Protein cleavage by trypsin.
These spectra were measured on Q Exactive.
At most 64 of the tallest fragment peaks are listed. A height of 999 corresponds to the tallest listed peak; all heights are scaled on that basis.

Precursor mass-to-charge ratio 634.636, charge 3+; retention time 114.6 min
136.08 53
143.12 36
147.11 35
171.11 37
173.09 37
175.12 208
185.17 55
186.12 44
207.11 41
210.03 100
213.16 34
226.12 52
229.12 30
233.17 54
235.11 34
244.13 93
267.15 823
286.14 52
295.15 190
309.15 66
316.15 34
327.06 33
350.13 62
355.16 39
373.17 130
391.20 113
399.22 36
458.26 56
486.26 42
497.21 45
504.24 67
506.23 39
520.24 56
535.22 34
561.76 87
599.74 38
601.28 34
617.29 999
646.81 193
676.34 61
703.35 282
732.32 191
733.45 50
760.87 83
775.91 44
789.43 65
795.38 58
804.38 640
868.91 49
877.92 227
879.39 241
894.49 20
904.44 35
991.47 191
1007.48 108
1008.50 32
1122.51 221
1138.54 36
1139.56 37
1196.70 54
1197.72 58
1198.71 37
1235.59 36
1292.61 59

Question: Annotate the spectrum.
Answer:
617.29  y5
267.15  a2
804.38  y14^2+
703.35  y12^2+
879.39  y7
877.92  y15^2+
1122.51  y9
175.12  y1
646.81  y11^2+
732.32  y6
295.15  b2
373.17  internal SDLG
391.20  y3
1007.48  y8
244.13  internal DK
561.76  y9^2+
760.87  y13^2+
504.24  y8^2+
309.15  y5^2+
350.13  internal FSD
1292.61  y11
795.38  y14-H2O^2+
520.24  y4
286.14  internal DLG
868.91  y15-H2O^2+
497.21  b4
207.11  internal FS-CO
506.23  internal DKFD
171.11  internal LG
399.22  internal DLGI
1235.59  y10
143.12  internal LG-CO
235.11  internal FS
316.15  internal SDL
229.12  internal DL

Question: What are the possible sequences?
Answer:
1) FFSDLGIDKFDPETDR (99%)

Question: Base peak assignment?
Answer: m/z 617.29 corresponds to y5, i.e. the last 5 residues (PETDR), charge 1+.

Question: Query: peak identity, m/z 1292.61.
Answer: Peak at m/z 1292.61, assigned y11: the last 11 residues (GIDKFDPETDR), charge 1+.

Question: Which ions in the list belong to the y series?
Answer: y1, y3, y4, y5, y6, y7, y8, y9, y10, y11, y12, y13, y14 and y15.

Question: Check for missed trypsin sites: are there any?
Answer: Missed sites: 1, after K9.